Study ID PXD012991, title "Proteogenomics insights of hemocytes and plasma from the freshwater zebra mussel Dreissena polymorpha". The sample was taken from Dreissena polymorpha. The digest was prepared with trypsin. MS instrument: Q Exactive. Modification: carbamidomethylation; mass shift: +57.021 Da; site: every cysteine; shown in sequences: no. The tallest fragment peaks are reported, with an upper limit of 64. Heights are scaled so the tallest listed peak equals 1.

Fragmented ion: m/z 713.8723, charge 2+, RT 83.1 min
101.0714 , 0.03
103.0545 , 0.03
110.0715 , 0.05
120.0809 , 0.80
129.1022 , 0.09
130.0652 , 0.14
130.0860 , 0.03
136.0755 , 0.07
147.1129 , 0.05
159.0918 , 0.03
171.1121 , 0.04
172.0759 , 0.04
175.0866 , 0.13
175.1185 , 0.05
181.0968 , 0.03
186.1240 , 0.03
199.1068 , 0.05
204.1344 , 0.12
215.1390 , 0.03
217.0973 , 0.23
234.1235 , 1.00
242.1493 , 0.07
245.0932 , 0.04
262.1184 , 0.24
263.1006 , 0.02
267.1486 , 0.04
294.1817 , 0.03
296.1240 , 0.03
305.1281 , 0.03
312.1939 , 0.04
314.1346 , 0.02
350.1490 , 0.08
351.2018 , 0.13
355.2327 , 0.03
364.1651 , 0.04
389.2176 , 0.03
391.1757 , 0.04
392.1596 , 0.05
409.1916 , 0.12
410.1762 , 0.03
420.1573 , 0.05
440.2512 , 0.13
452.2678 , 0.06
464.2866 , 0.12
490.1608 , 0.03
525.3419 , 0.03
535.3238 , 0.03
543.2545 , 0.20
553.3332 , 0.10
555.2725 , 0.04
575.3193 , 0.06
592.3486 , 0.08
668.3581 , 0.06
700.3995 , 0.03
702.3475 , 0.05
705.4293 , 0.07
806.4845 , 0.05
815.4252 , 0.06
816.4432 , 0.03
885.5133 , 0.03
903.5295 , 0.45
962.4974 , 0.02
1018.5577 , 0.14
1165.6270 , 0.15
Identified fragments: 147.11 (y1 +K); 204.13 (y2 +G); 351.20 (y3 +F); 464.29 (y4 +L); 592.35 (y5 +Q); 705.43 (y6 +L); 806.48 (y7 +T); 903.53 (y8 +P); 452.27 (y8^2); 1018.56 (y9 +D); 1165.63 (y10 +F); 262.12 (b2 +NF); 409.19 (b3 +F); 129.10 (y1-H2O); 130.09 (y1-NH3); 186.12 (y2-H2O); 575.32 (y5-NH3); 885.51 (y8-H2O); 245.09 (b2-NH3); 391.18 (b3-H2O); 392.16 (b3-NH3); 234.12 (a2); 171.11 (internal PT-CO); 181.10 (internal PT-H2O); 199.11 (internal PT); 215.14 (internal TL); 242.15 (internal LQ); 263.10 (internal FD); 294.18 (internal PTL-H2O); 296.12 (internal DPT-H2O); 312.19 (internal PTL); 314.13 (internal DPT); 355.23 (internal LQL); 389.22 (internal QLF); 440.25 (internal PTLQ); 553.33 (internal PTLQL); 700.40 (internal PTLQLF); 101.07 (imm Q); 120.08 (imm F)
Candidates, best first: {"NFFDPTLQLFGK": "secure"}
Modified residues: none
Molecular formula: C69H99N15O18
Error: +0.6 ppm
Explained intensity: 75%
Cleavages seen: 10 of 11
Neutral mass: 1425.730 Da
Order taken from the database: N1-F2